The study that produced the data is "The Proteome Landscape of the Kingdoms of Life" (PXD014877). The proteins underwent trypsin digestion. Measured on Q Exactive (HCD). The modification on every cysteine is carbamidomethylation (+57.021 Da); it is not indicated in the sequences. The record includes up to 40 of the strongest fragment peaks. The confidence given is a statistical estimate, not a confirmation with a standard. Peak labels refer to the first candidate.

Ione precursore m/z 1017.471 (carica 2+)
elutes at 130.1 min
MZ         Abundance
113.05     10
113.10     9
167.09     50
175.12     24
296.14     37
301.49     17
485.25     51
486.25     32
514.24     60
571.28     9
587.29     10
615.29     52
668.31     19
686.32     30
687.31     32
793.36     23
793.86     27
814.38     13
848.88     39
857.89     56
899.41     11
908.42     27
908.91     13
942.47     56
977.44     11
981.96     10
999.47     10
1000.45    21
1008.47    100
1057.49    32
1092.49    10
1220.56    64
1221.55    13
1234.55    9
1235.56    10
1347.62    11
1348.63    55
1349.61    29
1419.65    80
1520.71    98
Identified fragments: none
Interpretation: no peptide assigned
Neutral mass: 2032.927 Da